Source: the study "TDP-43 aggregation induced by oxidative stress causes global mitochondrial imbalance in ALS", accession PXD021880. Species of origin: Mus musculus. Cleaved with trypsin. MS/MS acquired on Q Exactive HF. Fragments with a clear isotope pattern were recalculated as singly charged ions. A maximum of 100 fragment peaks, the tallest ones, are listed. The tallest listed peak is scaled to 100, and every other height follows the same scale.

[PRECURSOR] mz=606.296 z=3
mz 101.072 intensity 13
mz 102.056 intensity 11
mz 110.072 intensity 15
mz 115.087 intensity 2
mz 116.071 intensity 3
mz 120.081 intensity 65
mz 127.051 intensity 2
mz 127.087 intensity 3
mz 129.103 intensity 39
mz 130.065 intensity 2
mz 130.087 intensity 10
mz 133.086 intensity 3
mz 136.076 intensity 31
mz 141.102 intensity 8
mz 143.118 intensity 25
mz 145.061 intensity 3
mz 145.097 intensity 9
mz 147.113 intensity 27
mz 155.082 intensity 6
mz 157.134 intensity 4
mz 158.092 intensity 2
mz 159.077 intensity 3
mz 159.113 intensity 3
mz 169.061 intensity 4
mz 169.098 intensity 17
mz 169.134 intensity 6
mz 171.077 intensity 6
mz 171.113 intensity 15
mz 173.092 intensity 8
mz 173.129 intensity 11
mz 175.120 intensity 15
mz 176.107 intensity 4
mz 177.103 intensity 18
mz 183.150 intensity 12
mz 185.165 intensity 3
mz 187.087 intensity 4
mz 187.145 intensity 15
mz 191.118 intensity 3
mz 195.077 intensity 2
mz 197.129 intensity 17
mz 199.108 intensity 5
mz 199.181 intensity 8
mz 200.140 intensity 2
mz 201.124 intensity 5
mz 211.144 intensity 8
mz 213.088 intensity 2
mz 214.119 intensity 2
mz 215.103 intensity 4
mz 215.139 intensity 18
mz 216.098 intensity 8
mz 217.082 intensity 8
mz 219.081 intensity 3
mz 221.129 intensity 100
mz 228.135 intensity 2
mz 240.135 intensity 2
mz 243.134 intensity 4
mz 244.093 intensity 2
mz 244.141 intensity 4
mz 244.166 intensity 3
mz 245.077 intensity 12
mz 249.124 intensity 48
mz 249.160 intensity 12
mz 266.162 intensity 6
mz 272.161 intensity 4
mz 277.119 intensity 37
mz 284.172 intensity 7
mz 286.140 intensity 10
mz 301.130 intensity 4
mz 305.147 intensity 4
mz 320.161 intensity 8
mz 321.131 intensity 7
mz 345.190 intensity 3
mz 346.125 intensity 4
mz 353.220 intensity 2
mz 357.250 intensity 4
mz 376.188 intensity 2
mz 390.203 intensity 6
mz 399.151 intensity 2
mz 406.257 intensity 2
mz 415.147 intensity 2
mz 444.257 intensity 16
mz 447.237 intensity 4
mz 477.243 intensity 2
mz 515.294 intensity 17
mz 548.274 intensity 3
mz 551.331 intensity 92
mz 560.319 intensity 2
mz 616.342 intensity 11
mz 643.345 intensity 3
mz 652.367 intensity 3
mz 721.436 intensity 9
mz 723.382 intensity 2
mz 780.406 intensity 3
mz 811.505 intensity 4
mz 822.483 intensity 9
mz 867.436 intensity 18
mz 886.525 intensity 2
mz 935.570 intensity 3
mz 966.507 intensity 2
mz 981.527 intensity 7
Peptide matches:
* TFAVDETSVSGYIYHK: 99%
Chemical formula: C83H121N19O27 | Matched intensity: 40% | Bonds covered: 10 of 15 | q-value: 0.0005 | Source protein: Regulator of nonsense transcripts 1 (Upf1, Q9EPU0) | Species: Mus musculus | Measured neutral mass: 1815.866 Da | Stretches of unproven order: T1-F2, V4-S8
What each peak is: 102.056 is immonium E, 110.072 is immonium H, 120.081 is immonium F, 129.103 is y1-18, 130.087 is y1-17, 136.076 is immonium Y, 147.113 is y1, 221.129 is a2, 249.124 is b2, 266.162 is y2-18, 284.172 is y2, 286.140 is internal AVD, 320.161 is b3, 346.125 is internal DET, 447.237 is y3, 560.319 is y4, 723.382 is y5, 780.406 is y6, 867.436 is y7, 966.507 is y8